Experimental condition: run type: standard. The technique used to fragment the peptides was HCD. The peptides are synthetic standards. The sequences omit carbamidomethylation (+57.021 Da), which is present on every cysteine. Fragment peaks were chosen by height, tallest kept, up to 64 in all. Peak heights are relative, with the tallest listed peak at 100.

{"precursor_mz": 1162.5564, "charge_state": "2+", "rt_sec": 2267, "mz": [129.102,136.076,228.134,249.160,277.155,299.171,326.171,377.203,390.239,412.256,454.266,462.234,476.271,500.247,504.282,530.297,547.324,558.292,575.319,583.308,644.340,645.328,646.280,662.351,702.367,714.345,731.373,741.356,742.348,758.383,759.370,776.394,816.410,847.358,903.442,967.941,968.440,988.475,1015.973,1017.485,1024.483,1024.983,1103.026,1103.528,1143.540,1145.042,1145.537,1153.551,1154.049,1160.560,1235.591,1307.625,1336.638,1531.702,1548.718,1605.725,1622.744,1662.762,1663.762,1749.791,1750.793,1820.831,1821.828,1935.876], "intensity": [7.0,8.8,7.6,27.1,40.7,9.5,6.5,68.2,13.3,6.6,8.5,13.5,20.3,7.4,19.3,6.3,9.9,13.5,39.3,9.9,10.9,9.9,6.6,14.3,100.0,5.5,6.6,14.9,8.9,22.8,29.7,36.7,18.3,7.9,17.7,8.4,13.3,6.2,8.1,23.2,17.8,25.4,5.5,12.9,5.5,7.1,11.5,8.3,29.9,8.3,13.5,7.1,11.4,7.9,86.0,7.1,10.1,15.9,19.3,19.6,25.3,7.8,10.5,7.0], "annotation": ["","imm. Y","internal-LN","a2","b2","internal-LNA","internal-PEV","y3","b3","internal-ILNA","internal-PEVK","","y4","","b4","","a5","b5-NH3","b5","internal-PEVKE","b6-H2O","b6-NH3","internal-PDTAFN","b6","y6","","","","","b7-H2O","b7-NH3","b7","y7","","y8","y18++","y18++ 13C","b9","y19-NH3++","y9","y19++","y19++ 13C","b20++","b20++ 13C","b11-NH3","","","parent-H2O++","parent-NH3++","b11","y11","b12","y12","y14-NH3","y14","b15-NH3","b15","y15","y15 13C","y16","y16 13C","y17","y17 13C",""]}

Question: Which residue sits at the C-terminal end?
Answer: T (threonine).

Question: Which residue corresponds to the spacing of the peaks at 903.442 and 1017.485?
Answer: With a residue mass of 114.043, asparagine (N) matches the gap of 114.043.

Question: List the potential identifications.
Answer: YILNASNPDTAFNSNPEVKET
Reliability: 0.99
Other possibilities: nothing close

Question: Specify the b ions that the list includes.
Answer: b2, b3, b4, b5, b6, b7, b9, b11, b12, b15 and b20.